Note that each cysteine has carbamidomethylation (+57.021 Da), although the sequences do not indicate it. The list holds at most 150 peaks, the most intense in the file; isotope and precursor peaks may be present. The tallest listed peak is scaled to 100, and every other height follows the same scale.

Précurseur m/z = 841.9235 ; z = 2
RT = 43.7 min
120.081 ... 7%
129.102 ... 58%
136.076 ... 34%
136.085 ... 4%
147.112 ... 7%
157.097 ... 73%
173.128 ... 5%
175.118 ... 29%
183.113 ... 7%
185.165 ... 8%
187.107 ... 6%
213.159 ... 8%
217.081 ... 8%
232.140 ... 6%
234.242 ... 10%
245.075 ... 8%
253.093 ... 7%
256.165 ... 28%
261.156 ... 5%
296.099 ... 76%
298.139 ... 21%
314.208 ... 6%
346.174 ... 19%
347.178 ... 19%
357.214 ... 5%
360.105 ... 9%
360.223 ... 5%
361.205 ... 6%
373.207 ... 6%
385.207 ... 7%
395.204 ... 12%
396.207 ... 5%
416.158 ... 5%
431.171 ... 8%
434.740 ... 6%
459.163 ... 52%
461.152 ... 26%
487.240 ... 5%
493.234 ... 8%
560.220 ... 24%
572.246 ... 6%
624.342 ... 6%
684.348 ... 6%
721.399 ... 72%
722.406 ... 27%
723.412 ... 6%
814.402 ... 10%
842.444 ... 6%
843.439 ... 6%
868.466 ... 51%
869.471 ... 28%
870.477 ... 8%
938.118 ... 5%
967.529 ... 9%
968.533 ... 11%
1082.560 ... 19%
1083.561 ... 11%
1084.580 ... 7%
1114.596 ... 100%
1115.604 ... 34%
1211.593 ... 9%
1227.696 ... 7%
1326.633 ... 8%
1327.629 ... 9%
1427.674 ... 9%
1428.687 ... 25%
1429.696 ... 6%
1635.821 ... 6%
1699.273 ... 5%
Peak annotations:
175.118: y1 +R
232.140: y2 +G
395.204: y3 +Y
624.342: y5 +TK
721.399: y6 +P
868.466: y7 +F
434.740: y7++
967.529: y8 +V
1082.560: y9 +D
1211.593: y10 +E
1326.633: y11 +D
1427.674: y12 +T
157.097: b1 +[Carbamyl]-L
256.165: b2 +V
357.214: b3 +T
129.102: a1
217.081: internal TD
245.075: internal DE
346.174: internal FPT
360.105: internal DED
461.152: internal TDED
120.081: immonium F
136.076: immonium Y
396.207: y3 M+1
722.406: y6 M+1
723.412: y6 M+2
869.471: y7 M+1
870.477: y7 M+2
968.533: y8 M+1
1083.561: y9 M+1
1327.629: y11 M+1
Sequences that fit:
  [Carbamyl]-LVTDEDVFPTKYGR: 99%
Molecular formula: C75H115N19O25
Monoisotopic mass: 1681.8312 Da
Protein match: MOB kinase activator 2 (MOB2, Q70IA6)
Organism: Homo sapiens
Precursor neutral mass: 1681.832 Da

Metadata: The sample was obtained from Homo sapiens. The sample: material: lung tissue; clinical group: lung squamous cell carcinoma tumor; method: label-free LC-MS/MS, Q Exactive, basic reversed-phase fractionation; fraction: bRPLC fraction 03. Enzyme used for proteolysis: trypsin. Fragmentation by HCD.